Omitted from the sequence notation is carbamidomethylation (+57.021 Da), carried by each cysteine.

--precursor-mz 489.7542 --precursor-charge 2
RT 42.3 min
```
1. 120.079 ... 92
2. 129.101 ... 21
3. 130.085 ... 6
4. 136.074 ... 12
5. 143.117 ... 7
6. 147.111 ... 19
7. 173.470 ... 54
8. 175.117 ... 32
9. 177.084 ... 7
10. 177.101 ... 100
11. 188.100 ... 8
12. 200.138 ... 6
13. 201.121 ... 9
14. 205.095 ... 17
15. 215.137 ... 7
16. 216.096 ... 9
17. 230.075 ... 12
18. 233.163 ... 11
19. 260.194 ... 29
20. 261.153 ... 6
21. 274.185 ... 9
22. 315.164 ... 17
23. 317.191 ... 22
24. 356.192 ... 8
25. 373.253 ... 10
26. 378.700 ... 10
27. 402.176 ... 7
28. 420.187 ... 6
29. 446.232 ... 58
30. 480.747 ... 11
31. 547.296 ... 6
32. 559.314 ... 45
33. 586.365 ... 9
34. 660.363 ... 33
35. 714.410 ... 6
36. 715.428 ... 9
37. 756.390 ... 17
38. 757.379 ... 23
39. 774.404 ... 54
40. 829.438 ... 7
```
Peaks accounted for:
mz,ion
120.079,imm. F
175.117,y1
177.101,a2
188.100,internal NT-CO
205.095,b2
215.137,internal TL
216.096,internal NT
317.191,y3
378.700,y7-H2O²⁺
402.176,b4-H2O
420.187,b4
446.232,y4
480.747,precursor-H2O²⁺
559.314,y5
660.363,y6
756.390,y7-H2O
757.379,y7-NH3
774.404,y7
Top candidate: GFNTLEAAR
Certainty: secure
Modifications: none
Molecular formula: C42H67N13O14
Mass error: +0.8 ppm
Measured neutral mass: 977.494 Da
Specificity: one end was not made by the enzyme

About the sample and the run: Derived from Labeo rohita. Sample details: material: intestine tissue; treatment: vehicle (PBS injection); time: 48 hours post infection. Digest: trypsin. For these measurements the instrument was Orbitrap Fusion and fragmentation was done by HCD.